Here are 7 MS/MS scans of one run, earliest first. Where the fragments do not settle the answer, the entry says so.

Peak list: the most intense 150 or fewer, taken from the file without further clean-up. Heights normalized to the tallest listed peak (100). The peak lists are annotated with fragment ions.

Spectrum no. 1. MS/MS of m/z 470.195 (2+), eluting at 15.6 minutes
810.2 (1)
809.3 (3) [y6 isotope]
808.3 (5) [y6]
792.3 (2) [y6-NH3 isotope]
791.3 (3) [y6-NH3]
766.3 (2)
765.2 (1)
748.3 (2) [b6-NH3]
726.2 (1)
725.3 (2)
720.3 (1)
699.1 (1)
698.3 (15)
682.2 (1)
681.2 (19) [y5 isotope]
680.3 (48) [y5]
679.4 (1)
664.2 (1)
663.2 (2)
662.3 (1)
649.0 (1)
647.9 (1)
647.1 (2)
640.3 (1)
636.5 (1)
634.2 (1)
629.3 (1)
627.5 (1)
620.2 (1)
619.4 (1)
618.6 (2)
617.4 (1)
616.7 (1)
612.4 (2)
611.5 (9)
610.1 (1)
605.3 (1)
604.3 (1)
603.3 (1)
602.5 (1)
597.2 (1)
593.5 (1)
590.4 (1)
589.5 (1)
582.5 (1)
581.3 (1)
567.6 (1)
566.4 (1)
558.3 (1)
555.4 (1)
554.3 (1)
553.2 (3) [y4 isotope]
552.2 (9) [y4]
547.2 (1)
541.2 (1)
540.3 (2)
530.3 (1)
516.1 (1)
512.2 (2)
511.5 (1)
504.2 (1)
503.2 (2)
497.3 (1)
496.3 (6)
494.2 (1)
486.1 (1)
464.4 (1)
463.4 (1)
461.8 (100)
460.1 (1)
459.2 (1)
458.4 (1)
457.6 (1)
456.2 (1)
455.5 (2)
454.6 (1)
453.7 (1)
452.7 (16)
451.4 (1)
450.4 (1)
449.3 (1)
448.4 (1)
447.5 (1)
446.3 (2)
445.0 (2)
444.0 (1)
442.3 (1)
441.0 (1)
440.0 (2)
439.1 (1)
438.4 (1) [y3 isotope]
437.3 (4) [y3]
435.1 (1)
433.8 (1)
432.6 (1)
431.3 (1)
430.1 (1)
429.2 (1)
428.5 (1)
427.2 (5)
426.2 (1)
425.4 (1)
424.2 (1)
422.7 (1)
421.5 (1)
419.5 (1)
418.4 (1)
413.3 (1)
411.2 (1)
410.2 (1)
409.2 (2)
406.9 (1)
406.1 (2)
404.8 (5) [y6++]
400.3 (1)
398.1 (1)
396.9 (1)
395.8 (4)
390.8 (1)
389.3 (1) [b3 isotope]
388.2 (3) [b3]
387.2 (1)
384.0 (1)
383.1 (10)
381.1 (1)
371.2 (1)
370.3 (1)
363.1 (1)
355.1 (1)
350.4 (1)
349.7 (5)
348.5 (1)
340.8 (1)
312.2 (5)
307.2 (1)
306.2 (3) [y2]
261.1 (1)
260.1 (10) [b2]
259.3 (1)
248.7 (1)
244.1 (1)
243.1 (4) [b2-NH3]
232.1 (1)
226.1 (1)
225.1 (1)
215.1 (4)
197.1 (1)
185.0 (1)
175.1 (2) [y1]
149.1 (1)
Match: MQQDMMR - 0.99

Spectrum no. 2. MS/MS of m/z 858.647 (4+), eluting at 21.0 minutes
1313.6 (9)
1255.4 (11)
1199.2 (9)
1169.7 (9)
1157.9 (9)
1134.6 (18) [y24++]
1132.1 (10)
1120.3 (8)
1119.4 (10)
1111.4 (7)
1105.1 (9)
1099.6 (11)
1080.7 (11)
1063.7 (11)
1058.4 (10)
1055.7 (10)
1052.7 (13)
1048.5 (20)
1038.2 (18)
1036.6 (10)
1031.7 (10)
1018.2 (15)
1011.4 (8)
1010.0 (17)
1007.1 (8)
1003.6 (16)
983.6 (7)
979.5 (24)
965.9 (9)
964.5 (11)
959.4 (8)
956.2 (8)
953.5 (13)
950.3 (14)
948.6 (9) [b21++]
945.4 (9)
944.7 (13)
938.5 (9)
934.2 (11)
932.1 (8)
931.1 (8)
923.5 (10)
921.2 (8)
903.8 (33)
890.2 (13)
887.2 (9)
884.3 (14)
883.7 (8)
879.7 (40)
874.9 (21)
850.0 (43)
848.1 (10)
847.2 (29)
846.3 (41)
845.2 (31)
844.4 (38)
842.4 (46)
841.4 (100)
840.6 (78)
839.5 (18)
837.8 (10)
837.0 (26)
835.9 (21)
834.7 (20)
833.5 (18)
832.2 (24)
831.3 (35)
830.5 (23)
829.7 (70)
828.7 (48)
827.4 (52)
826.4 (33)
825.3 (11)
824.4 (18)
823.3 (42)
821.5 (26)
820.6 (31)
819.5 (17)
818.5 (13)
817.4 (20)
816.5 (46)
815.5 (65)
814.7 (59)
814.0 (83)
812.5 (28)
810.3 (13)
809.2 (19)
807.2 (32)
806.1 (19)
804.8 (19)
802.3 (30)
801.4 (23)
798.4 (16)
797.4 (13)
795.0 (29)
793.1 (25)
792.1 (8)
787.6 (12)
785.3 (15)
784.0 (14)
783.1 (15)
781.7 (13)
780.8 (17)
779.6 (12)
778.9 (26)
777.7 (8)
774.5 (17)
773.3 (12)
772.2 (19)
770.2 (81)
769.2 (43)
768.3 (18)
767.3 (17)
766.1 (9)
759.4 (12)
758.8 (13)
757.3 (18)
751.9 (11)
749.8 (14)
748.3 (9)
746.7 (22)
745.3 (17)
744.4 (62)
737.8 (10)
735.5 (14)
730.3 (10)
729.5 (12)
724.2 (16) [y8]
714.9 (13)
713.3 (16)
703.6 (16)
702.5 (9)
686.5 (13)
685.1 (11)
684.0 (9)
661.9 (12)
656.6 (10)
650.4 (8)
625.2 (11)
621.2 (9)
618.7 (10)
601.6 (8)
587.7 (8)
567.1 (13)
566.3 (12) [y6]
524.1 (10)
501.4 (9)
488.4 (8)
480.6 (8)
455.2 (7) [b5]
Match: IQAAASPPANATAASDTNAGDRGQTNNAASASASNST - 0.60; else anything else - 0.40

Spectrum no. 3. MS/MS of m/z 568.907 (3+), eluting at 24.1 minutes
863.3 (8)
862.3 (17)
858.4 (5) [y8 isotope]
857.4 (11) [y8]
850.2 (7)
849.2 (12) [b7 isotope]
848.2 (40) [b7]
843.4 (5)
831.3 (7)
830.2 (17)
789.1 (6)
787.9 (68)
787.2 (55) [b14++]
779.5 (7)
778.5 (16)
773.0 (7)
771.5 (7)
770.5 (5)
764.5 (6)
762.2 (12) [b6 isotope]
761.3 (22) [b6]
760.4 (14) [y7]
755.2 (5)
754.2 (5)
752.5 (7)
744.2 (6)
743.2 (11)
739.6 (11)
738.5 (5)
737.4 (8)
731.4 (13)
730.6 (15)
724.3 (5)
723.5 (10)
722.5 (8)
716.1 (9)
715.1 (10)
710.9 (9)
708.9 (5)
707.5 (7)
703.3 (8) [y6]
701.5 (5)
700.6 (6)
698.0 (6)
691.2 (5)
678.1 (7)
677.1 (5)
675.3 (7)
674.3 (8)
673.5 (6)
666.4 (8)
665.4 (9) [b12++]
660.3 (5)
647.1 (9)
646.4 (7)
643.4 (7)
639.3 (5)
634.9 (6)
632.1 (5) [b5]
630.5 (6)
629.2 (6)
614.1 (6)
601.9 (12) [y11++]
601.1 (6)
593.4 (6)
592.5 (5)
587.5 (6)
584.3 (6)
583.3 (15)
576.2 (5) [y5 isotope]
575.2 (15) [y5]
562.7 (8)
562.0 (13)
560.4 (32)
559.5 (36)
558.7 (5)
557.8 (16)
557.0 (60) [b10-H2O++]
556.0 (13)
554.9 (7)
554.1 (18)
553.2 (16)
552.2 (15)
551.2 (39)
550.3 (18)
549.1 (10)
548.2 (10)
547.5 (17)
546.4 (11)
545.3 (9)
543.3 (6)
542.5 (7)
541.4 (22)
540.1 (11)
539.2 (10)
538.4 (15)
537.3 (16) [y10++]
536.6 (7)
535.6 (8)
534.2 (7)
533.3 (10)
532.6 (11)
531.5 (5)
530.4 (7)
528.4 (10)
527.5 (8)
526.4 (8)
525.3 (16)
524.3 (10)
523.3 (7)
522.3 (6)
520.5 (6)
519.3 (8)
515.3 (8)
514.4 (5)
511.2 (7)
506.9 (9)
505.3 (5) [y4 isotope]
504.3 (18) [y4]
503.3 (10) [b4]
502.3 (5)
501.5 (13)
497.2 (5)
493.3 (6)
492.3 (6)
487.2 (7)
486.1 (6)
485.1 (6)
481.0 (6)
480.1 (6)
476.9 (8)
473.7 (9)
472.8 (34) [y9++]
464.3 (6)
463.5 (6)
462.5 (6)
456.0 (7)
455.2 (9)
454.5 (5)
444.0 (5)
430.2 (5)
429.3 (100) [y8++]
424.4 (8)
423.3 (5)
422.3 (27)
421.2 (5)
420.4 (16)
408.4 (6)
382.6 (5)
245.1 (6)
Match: EEDEEESPGQAKDEL - 0.99

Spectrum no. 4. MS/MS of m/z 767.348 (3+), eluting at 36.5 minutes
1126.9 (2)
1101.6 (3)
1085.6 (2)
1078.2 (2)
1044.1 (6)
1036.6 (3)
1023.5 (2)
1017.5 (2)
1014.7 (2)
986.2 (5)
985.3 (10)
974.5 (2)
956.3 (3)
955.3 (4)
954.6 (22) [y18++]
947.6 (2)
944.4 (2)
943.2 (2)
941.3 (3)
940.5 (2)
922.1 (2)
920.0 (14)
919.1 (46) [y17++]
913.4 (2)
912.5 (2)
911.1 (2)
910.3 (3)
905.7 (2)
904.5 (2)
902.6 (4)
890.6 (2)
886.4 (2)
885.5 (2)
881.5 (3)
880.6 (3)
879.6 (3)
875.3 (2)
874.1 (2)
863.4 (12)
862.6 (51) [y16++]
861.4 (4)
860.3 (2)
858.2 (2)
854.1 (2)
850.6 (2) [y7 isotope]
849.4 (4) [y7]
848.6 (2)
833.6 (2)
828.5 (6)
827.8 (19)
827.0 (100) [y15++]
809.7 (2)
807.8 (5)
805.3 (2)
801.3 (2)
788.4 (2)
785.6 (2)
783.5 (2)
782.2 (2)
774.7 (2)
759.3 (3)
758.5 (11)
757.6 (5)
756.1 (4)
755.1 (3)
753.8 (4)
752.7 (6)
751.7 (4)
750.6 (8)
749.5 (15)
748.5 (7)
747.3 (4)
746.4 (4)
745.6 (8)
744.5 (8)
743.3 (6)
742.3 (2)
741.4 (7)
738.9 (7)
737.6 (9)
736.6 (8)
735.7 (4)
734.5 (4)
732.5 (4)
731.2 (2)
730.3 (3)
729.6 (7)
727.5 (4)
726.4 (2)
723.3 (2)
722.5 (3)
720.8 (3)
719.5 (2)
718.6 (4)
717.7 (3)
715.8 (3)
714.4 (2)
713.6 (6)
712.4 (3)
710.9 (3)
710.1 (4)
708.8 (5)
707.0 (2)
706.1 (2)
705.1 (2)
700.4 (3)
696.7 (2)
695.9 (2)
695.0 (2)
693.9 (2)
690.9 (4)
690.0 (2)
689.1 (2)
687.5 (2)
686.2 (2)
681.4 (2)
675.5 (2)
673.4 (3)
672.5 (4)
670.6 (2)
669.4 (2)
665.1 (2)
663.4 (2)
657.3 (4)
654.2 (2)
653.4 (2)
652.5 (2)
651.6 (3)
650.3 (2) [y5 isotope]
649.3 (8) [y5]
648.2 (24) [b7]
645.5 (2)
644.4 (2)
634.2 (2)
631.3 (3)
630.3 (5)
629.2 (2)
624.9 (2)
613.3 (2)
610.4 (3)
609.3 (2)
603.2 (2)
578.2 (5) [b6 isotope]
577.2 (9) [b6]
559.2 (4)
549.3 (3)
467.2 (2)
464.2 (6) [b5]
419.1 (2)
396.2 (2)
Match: GGDYALAPGSQSSEMSLRDC(+57.02)KA - 0.90

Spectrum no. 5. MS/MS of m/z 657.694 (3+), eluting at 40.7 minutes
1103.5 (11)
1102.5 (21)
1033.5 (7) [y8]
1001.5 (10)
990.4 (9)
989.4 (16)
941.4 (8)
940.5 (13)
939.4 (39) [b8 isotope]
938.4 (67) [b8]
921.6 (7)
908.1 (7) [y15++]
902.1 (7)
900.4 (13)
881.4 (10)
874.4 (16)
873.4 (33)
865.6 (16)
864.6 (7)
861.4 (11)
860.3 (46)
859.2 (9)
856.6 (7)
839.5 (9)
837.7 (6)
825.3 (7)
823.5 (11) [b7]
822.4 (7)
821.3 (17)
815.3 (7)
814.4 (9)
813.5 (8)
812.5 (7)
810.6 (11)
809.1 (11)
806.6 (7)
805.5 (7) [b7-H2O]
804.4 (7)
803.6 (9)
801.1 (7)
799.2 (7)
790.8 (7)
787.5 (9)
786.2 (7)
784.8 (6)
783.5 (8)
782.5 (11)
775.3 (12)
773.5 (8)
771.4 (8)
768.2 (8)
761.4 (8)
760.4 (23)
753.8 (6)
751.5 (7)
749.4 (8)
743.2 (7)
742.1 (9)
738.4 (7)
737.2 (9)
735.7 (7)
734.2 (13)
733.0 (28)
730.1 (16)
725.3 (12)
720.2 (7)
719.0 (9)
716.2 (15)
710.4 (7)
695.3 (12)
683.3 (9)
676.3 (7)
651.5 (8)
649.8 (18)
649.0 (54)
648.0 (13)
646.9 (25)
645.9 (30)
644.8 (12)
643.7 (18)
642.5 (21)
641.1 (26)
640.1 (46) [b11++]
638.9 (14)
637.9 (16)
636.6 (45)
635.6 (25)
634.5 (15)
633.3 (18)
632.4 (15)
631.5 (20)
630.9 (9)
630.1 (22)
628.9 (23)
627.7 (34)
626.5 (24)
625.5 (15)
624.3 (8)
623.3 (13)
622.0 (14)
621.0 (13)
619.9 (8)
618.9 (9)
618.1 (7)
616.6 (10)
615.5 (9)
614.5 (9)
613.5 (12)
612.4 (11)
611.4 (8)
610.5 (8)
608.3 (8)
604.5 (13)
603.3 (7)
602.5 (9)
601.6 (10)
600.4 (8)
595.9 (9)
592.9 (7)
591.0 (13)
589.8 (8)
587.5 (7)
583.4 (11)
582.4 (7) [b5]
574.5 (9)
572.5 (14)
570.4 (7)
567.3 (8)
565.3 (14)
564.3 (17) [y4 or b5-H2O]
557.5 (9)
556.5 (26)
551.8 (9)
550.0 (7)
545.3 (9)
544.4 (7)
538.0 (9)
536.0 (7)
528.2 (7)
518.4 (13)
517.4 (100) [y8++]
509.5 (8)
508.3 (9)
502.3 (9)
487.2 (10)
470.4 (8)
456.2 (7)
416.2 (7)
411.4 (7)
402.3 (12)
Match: RPQVTLQDPDEKYLLR - 0.95

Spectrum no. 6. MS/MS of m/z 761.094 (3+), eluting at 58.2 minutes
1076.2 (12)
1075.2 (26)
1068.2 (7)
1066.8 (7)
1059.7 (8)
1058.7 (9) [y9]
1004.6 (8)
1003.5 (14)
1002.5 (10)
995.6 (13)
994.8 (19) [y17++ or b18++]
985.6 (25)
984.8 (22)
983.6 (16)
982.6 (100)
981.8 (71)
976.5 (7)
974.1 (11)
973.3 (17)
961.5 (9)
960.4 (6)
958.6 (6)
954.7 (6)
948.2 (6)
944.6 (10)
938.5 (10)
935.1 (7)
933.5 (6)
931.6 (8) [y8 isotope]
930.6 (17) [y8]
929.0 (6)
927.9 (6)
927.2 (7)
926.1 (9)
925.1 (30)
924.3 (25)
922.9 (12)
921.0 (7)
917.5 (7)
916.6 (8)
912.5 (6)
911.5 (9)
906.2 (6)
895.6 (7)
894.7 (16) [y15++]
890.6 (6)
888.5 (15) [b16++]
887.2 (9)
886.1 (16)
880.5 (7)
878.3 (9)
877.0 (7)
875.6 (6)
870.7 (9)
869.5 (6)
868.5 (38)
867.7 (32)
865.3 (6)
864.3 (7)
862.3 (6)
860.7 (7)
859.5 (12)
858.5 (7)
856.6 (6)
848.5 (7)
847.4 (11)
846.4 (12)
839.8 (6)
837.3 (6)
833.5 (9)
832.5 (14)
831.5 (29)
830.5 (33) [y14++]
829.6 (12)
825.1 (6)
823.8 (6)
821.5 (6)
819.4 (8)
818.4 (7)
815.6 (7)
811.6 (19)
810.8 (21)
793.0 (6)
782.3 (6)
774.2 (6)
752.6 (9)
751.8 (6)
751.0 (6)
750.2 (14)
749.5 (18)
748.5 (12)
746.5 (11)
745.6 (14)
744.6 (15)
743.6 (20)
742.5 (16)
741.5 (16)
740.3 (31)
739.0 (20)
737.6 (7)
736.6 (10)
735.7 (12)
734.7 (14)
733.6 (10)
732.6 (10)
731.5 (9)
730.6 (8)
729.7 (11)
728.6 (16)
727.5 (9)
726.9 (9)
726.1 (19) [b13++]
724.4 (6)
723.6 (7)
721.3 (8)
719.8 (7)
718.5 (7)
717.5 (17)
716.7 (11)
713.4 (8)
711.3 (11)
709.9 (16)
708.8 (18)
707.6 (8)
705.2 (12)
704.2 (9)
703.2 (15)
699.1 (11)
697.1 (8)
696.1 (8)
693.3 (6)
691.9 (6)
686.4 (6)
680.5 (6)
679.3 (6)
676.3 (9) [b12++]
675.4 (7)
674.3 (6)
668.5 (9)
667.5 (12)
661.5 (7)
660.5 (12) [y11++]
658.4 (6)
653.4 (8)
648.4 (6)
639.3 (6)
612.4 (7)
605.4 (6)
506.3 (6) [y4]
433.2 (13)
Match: GVHTVKNPENFKVPLDVIFK - 0.99

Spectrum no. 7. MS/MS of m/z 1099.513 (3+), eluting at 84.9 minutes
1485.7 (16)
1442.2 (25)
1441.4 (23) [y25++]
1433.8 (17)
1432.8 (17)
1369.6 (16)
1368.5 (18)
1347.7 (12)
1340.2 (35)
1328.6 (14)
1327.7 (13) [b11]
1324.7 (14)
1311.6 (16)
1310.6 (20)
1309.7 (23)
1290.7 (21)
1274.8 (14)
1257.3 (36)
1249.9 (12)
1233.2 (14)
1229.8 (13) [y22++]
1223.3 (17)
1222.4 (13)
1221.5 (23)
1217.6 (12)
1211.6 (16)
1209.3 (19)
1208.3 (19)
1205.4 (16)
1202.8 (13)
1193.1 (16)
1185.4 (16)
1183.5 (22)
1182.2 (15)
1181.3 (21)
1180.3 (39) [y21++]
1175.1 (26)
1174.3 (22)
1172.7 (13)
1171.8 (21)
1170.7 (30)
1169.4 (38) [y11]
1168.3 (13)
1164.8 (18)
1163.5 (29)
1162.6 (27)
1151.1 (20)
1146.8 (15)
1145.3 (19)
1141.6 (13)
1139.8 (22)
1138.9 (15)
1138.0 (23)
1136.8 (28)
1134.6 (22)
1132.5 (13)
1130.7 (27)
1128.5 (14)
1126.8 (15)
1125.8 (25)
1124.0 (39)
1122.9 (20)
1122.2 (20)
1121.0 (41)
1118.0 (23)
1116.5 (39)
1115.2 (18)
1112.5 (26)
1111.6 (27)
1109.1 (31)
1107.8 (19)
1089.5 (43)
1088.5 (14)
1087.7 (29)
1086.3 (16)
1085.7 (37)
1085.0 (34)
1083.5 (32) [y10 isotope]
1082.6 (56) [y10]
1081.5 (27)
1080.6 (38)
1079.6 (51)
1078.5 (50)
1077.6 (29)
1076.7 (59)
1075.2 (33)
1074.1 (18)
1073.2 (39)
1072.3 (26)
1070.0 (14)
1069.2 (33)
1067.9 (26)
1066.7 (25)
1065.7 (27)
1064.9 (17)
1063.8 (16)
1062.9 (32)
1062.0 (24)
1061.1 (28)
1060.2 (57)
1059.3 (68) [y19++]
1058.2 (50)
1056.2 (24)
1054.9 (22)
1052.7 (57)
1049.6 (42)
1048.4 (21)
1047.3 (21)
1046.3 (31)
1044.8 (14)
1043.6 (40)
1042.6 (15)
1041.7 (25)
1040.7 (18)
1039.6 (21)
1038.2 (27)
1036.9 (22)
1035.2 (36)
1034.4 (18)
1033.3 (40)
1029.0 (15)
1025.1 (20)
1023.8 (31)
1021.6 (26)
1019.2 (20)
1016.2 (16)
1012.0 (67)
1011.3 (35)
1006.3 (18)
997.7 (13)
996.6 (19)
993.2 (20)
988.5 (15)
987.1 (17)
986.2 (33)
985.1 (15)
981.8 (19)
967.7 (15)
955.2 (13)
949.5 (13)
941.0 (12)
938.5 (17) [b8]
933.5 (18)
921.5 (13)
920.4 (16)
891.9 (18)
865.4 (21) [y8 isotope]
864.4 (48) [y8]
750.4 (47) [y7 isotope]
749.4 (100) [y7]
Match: QTSVPYYVEIFSTC(+57.02)NPLQSSMDPGYGTVR - 0.90

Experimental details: Sample organism: Mus musculus. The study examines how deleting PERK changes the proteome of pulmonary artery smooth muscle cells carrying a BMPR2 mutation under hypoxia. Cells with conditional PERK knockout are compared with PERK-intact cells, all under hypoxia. Recorded for this sample: material: pulmonary artery smooth muscle cells; genotype: BMPR2 mutant, PERK conditional knockout; treatment: hypoxia. Proteins were digested with trypsin. Spectra were acquired on Orbitrap Fusion ETD. MS2 resolution: low (0.5 m/z tolerance).